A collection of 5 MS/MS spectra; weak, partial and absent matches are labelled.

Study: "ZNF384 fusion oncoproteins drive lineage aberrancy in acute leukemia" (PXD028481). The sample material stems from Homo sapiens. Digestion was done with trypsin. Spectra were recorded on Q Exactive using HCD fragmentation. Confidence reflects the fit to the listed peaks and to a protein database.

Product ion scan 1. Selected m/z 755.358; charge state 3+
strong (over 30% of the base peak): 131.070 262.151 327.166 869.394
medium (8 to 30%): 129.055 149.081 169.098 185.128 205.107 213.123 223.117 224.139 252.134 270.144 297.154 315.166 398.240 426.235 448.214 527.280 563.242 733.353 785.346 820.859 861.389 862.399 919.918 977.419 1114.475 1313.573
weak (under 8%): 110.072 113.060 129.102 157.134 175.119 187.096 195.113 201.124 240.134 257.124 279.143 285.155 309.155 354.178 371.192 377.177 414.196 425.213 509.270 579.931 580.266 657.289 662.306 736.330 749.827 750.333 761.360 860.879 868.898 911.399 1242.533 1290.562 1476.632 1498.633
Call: KEPGGGGGGGGGGGGGGGGVSSEKSGFR as its M+1 isotope
Match confidence: 0.60
Could also be: none
Assigned peaks: 169.098 is b3-H2O(2+) | 175.119 is y1 | 240.134 is b2-H2O | 527.280 is y10(2+) | 736.330 is b10-H2O | 860.879 is y22-NH3(2+) | 869.394 is y22(2+)

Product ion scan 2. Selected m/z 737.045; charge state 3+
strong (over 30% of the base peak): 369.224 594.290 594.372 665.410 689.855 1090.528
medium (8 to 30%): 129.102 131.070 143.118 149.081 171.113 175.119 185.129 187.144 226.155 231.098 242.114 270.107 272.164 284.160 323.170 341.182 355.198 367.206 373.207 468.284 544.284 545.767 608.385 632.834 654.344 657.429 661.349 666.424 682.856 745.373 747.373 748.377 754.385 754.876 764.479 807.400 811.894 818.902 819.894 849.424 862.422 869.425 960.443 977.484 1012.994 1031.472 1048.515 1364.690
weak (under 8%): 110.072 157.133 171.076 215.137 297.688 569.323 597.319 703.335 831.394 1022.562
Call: unknown

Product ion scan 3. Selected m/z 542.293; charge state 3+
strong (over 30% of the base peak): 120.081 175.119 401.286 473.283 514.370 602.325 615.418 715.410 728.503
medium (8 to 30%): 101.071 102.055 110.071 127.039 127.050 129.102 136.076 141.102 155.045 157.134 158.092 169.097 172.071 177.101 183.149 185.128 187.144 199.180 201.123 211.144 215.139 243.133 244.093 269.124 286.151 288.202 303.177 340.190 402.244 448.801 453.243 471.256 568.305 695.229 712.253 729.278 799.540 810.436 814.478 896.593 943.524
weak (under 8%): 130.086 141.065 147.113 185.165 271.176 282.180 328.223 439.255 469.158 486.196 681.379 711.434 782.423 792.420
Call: GNENAN(+0.98)GAPAITLLIR
Match confidence: 0.95
Could also be: none
Molecular formula: C69H117N21O24; Explained intensity: 42%; Protein's organism: Homo sapiens
Assigned peaks: 102.055 is immonium E | 155.045 is b2-NH3 | 158.092 is y1-NH3 | 172.071 is b2 | 175.119 is y1 | 244.093 is internal-AN(+0.98)G | 271.176 is y2-NH3 | 282.180 is internal-PAI | 288.202 is y2 | 328.223 is internal-ITL | 401.286 is y3 | 448.801 is y8(2+) | 486.196 is b5 | 514.370 is y4 | 615.418 is y5 | 712.253 is b8-NH3 | 728.503 is y6 | 729.278 is b8 | 799.540 is y7 | 896.593 is y8

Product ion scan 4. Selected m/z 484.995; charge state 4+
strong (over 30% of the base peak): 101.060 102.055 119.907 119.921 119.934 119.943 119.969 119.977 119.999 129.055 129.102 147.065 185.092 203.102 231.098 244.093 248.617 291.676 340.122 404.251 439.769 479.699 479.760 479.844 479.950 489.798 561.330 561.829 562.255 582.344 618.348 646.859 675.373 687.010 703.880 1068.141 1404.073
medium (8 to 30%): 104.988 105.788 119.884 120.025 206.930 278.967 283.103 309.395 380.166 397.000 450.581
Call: TEEGGGGGGGGGSVAPKPPRGR
Match confidence: 0.90
Could also be: none
Molecular formula: C78H129N29O29; Explained intensity: 41%; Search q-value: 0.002; Protein's organism: Homo sapiens
Assigned peaks: 102.055 is immonium E | 203.102 is a2 | 231.098 is b2 | 244.093 is internal-EGG | 291.676 is y5(2+) | 404.251 is y7(2+) | 439.769 is y8(2+) | 450.581 is y15(3+) | 561.330 is y11(2+) | 561.829 is y11(2+) iso1 | 582.344 is y5 | 618.348 is y13(2+) | 646.859 is y14(2+) | 675.373 is y15(2+) | 703.880 is y16(2+)

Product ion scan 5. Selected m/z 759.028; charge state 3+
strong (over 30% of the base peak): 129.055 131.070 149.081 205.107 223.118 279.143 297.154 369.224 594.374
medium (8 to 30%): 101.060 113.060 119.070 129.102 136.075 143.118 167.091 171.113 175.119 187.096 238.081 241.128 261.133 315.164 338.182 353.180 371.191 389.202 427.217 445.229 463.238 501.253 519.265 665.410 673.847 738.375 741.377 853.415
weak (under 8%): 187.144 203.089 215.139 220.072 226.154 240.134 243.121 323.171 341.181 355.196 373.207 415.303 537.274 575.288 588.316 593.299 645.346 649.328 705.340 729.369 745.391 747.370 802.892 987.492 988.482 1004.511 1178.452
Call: VASTLTEEGGGGGGGGGS(+79.97)VAPKPPR
Match confidence: 0.90
Could also be: none
Molecular formula: C91H152N29O37P; Explained intensity: 22%; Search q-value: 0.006; Protein's organism: Homo sapiens
Assigned peaks: 143.118 is a2 | 171.113 is b2 | 175.119 is y1 | 240.134 is b3-H2O | 341.181 is b4-H2O | 369.224 is y3 | 373.207 is internal-ASTL | 445.229 is internal-TLTE | 588.316 is y14-H3PO4(2+) | 594.374 is y5 | 665.410 is y6 | 673.847 is y17-H3PO4(2+) | 738.375 is y18-H3PO4(2+) | 802.892 is y19-H3PO4(2+) | 853.415 is y20-H3PO4(2+)